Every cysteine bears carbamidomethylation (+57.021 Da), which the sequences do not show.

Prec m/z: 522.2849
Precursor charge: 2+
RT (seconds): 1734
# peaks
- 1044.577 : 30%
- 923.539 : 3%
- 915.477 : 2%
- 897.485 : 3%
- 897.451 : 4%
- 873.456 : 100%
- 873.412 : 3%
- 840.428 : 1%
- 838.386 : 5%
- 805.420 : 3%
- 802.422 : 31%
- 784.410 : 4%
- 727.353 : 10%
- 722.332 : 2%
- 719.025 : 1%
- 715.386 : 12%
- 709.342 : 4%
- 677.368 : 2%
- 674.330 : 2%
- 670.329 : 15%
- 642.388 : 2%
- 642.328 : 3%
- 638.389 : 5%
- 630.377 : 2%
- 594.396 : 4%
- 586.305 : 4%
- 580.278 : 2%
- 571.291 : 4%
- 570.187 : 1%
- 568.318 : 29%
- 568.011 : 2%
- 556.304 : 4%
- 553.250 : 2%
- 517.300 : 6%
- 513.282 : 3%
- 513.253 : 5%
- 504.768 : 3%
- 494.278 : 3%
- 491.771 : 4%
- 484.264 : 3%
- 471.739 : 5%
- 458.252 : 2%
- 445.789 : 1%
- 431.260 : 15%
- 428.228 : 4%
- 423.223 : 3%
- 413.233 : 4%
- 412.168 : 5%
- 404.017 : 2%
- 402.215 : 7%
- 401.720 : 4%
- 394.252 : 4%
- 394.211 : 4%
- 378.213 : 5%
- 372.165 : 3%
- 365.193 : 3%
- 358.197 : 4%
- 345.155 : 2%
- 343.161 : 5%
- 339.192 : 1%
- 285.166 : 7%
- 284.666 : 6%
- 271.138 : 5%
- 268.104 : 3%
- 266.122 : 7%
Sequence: GIASFHGGLGK (confidence 99%)
PTMs: none | Chemical formula: C47H74N14O13 | Calculated mass: 1042.5560 Da | Precursor mass error: -0.7 ppm | Protein: Dienelactone hydrolase (SAMN05444388_102189, A0A1M5IP00) | Measured neutral mass: 1042.555 Da
Labelled peaks:
mz,ion
284.666,y6^2
358.197,y7^2
365.193,HGGL internal
372.165,SFH internal
401.720,y8^2
428.228,y9-H2O^2
431.260,y5
513.282,prec-H2O^2
568.318,y6
670.329,b7
709.342,b8-H2O
715.386,y7
727.353,b8
784.410,y8-H2O
802.422,y8
840.428,b9
873.456,y9
897.451,b10

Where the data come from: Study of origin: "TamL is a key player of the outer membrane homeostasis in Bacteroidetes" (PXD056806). The sample material stems from Flavobacterium johnsoniae. Conditions of this sample: medium: CYE medium. The enzyme used for digestion was trypsin. Measured on timsTOF Pro.